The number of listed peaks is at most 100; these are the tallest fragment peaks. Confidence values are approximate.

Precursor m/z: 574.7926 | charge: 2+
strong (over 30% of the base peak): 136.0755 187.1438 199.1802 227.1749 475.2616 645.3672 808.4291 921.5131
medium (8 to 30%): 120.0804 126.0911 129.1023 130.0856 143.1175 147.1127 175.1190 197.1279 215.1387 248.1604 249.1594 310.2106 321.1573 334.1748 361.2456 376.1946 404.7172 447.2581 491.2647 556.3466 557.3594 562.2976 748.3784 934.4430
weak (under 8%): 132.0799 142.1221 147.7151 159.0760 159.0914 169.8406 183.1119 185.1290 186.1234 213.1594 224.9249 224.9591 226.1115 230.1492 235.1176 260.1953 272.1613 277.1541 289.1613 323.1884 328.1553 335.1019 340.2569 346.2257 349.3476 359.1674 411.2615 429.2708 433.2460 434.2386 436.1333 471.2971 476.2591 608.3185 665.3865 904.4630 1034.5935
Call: TLGEWAGLC(pam)K
Posterior probability: 90%
Runners-up: none close
Chemical formula: C51H81N13O15S | Theoretical neutral mass: 1147.5696 Da | Precursor mass error: +0.9 ppm | Share of listed intensity explained: 22% | Cleavages seen: 8 of 9 | Order not shown by the fragments: T1-L2
Peak annotations: {"y1-H2O": 129.10, "y1-NH3": 130.09, "y1": 147.11, "immonium W": 159.09, "a2": 187.14, "b2-H2O": 197.13, "b2": 215.14, "b3": 272.16, "y2": 321.16, "y3": 434.24, "y4": 491.26, "y5": 562.30, "y6": 748.38, "y8": 934.44}

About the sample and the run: Sample organism: Arabidopsis thaliana. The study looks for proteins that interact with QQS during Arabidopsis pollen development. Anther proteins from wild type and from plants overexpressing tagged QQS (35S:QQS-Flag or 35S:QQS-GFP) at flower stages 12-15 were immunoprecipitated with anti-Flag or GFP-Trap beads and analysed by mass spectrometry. The sample: material: anthers; time: flower stage 12-15; extract: immunoprecipitate. Protease used: trypsin. The instrument in this experiment was LTQ; ions were fragmented by HCD.